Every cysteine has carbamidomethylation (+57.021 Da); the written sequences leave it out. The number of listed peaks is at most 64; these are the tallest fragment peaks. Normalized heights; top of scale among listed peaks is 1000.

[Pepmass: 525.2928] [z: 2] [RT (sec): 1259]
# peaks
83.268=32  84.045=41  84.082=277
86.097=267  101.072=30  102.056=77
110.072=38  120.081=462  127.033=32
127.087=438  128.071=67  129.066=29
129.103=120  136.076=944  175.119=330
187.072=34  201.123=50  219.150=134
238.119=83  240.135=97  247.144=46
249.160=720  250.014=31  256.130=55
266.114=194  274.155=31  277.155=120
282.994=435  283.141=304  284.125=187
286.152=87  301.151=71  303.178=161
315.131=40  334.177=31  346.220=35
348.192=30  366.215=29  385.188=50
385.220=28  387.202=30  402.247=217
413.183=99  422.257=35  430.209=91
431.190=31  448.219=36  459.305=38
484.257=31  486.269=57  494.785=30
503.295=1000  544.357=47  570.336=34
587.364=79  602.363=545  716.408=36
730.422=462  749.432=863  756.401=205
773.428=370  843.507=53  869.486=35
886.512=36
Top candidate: YLGEQIK[Carbamyl]R
Conf.: 90%
Modified residues: carbamylation on K7; Precursor mass error: +4.3 ppm; Explained intensity: 32%; Measured neutral mass: 1048.571 Da; Order not fixed by the main ion series: none
Annotated peaks: immonium Y 136.08, a2 249.16, y6 773.43, y1 175.12, immonium L/I 86.10, y6-NH3 756.40, b2 277.16, y4 587.36, immonium E 102.06, immonium E-H2O 84.05, internal GEQ 315.13, y3 459.31, y7 886.51, y5 716.41, y2 346.22, y7-NH3 869.49, y4-NH3 570.34, b3 334.18, immonium Q 101.07

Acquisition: Species sampled: Candidatus Nitrospira inopinata. Enzyme: trypsin. Data were collected with HCD fragmentation on Q Exactive HF.